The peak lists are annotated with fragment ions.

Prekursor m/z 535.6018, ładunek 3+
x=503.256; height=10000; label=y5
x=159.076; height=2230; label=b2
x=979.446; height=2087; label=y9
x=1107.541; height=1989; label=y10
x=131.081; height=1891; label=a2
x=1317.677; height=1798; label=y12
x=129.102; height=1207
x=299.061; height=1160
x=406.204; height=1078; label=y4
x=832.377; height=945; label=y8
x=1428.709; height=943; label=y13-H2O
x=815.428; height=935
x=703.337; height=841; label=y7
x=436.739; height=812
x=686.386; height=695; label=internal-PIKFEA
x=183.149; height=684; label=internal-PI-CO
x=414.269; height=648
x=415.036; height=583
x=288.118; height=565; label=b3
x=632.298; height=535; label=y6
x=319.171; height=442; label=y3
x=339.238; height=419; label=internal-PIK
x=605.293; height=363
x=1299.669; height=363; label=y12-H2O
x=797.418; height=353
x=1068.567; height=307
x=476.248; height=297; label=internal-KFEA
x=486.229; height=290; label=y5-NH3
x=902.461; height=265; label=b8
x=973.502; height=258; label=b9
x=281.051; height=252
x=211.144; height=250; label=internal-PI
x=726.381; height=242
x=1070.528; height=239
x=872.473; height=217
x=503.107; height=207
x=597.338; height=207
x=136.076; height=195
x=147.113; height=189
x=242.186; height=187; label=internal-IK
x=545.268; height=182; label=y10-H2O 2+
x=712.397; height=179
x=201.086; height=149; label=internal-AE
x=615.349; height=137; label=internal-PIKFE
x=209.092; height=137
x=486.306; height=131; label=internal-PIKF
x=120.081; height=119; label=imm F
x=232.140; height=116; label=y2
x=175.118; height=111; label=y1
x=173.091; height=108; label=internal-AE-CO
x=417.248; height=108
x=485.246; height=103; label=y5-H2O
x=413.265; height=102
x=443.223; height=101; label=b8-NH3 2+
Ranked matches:
1. SAEPIKFEAEPSSGR [near certain]
Mass error: -0.4 ppm
Bond coverage: 12 of 14
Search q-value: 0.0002
Measured neutral mass: 1603.784 Da
Stretches of unproven order: S1-A2, P4-I5

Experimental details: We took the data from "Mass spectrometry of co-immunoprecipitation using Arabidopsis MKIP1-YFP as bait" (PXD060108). Sample organism: Arabidopsis thaliana. Soluble leaf proteins immunoprecipitated with anti-YFP µMACS beads; TCA precipitation, microwave trypsin digestion, optional Phoenix cleanup; nanoAcquity C18 90-min gradient, Q Exactive DDA top12 HCD; MaxQuant. Sample details: strain: Col-0; extract: anti-YFP co-immunoprecipitate. Proteins were cut into peptides with trypsin. The spectra were recorded on Q Exactive. Peaks come from MaxQuant's processed lists, in which most multiply charged fragments are given as 1+.